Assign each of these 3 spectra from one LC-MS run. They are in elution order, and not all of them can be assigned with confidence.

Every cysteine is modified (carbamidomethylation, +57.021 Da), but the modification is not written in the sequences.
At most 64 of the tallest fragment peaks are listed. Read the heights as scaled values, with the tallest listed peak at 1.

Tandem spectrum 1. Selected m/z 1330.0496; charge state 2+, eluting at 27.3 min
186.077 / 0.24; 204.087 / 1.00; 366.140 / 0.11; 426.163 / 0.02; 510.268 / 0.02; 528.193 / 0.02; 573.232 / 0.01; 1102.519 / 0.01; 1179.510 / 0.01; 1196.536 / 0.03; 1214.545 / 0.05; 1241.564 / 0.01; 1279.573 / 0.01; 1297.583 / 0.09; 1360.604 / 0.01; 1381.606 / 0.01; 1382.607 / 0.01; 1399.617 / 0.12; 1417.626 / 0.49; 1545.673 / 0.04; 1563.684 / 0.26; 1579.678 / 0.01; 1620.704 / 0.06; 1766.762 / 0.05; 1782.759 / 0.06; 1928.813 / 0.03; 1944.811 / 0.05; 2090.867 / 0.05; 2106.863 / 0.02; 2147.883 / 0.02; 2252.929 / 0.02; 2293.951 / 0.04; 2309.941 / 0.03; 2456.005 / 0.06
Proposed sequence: no reliable match

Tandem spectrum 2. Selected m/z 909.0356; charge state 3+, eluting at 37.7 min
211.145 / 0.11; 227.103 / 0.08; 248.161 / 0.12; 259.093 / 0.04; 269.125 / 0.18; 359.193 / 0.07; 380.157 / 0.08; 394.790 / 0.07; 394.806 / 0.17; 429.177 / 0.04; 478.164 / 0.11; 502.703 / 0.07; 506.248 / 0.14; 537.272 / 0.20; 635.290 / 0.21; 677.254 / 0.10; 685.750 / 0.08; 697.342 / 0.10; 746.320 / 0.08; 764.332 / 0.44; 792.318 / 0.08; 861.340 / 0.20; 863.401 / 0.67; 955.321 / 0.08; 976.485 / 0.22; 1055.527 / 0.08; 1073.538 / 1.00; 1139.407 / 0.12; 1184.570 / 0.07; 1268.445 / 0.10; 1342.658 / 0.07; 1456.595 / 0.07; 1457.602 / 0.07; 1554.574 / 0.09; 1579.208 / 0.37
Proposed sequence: [Acetyl]-AAPEEHDS[Phospho]PT[Phospho]EASQPIVEEEETK (prob. 0.65) or [Acetyl]-AAPEEHDS[Phospho]PTEAS[Phospho]QPIVEEEETK (prob. 0.30)
Protein match: Probable ATP-dependent RNA helicase DDX47 (DDX47, Q9H0S4)
Taxon: Homo sapiens
Assignments, assuming the first: 211.15 -> internal PI; 227.10 -> internal PE; 248.16 -> y2+; 259.09 -> internal EE; 359.19 -> y3-H2O+; 506.25 -> y4+; 537.27 -> y9++; 635.29 -> y5+; 697.34 -> internal PIVEEE; 746.32 -> y6-H2O+; 764.33 -> y6+; 792.32 -> b7+; 861.34 -> b8-H3PO4+; 863.40 -> y7+; 976.49 -> y8+; 1055.53 -> y9-H2O+; 1073.54 -> y9+; 1139.41 -> b10-H3PO4+; 1184.57 -> y10-NH3+; 1268.45 -> b11-H3PO4+; 1554.57 -> b14-H3PO4+

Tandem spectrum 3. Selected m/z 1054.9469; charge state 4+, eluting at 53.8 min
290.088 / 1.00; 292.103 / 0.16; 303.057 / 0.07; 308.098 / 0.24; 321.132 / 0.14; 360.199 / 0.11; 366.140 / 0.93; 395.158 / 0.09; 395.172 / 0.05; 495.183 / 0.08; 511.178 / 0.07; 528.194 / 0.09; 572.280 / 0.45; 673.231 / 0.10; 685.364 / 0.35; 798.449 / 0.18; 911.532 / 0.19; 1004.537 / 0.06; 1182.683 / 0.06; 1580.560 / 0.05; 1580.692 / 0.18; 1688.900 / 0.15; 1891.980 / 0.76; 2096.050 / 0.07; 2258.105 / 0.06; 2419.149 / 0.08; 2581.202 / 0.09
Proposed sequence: unknown

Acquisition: The specimen is from Homo sapiens. HA-RelA U2OS lysates; anti-HA magnetic bead IP, RapiGest elution, trypsin digestion, TiO2 phosphopeptide enrichment; nanoLC C18 80 min gradient on Q Exactive HF, DDA top 10. Sample details: strain: U2OS; material: cells; genotype: stable HA-RelA expression; treatment: etoposide; dose: 50 µM; time: 60 min; medium: DMEM with 10% FBS; extract: anti-HA RelA immunoprecipitation, TiO2 phosphopeptide enrichment. The digest was prepared with trypsin. Acquisition details: instrument Q Exactive HF, fragmentation HCD.